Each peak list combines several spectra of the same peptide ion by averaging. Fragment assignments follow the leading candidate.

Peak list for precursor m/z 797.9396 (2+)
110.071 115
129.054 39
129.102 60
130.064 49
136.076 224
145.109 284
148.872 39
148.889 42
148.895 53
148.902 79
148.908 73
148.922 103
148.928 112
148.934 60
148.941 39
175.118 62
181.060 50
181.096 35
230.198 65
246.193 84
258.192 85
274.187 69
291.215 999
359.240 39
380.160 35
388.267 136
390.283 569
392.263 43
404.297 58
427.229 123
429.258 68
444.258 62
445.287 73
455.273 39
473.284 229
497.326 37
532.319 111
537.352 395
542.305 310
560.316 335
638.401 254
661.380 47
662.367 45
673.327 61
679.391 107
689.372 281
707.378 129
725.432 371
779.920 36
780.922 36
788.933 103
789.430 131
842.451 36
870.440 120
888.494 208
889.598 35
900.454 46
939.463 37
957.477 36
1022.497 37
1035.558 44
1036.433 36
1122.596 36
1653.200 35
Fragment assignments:
291.22,y(1)+ +K[iTRAQ4plex]
390.28,y(2)+ +V
537.35,y(3)+ +F
638.40,y(4)+ +T
725.43,y(5)+ +S
888.49,y(6)+ +Y
1035.56,y(7)+ +F
1122.60,y(8)+ +S
258.19,b(1)+ +[iTRAQ4plex]-L
359.24,b(2)+ +T
473.28,b(3)+ +N
560.32,b(4)+ +S
707.38,b(5)+ +F
870.44,b(6)+ +Y
957.48,b(7)+ +S
274.19,y(1)-NH3+
455.27,b(3)-H2O+
542.31,b(4)-H2O+
689.37,b(5)-H2O+
939.46,b(7)-H2O+
230.20,a(1)+
445.29,a(3)+
532.32,a(4)+
679.39,a(5)+
842.45,a(6)+
788.93,parent-H2O++
789.43,parent-NH3++
136.08,imm(Y)
145.11,whole tag
Match: [iTRAQ4plex]-LTNSFYSTFVK[iTRAQ4plex]
Reliability: near certain, 99%
Elemental formula: C70[13C]6H115N15[15N]2O20 | Matched intensity: 73% | Stretches of unproven order: none

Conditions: The biological material was derived from Plasmodium falciparum. Frag. method: HCD.